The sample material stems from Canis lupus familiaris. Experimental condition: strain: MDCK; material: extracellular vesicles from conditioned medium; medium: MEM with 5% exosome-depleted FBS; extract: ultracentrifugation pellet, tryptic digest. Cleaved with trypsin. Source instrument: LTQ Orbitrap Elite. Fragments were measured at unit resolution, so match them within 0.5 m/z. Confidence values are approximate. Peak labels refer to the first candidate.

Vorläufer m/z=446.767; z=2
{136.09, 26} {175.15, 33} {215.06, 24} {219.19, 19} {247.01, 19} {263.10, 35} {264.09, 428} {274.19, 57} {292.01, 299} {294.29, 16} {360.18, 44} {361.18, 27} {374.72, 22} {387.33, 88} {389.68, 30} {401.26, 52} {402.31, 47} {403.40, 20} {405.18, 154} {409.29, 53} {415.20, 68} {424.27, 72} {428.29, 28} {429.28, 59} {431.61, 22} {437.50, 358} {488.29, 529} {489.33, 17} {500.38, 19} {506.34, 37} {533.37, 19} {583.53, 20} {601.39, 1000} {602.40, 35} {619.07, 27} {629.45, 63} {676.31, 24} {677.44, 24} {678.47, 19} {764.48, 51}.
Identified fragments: {"175.15": "y1 +R", "387.33": "y3 +LV", "488.29": "y4 +T", "601.39": "y5 +L", "764.48": "y6 +Y", "292.01": "b2 +[Carbamidomethyl]-AY", "405.18": "b3 +L", "506.34": "b4 +T", "264.09": "a2", "437.50": "precursor-18(2+)", "136.09": "imm. Y", "489.33": "y4 iso1", "602.40": "y5 iso1"}
Rank 1: [Carbamidomethyl]-AYLTLVR
Conf.: 85%
Not ruled out: another sequence or form (15%)
Mods: carbamidomethylation on the N-terminus
Calculated monoisotopic mass: 891.5178 Da
Intensity explained: 77%
Precursor neutral mass: 891.519 Da